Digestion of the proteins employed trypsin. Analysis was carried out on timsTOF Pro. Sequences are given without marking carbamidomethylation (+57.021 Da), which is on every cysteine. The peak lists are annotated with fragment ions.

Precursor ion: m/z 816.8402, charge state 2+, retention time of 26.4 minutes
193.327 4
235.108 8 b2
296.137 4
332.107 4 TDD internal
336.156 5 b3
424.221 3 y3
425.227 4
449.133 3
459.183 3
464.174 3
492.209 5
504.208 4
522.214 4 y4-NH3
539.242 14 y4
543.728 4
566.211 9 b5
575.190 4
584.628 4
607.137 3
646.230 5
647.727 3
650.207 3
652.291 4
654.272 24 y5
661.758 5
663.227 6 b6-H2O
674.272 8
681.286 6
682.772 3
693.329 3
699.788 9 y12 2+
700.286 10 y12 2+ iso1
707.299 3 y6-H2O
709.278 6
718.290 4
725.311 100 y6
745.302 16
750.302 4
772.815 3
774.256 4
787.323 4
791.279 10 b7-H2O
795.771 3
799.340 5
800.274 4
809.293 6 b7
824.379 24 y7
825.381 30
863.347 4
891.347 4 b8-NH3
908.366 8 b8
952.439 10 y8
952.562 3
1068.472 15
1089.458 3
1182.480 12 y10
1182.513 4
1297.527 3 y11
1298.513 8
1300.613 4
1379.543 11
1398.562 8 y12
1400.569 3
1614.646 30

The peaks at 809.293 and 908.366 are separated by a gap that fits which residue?
The separation is 99.073, consistent with valine (V) at residue mass 99.068.

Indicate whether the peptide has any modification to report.
Negative.

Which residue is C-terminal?
Lysine [K].

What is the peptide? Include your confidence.
YATDDDQVADDNYK [99%]

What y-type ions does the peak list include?
y3, y4, y5, y6, y7, y8, y10, y11 and y12.

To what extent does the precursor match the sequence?
The expected m/z is 816.8366, making the error +4.4 ppm.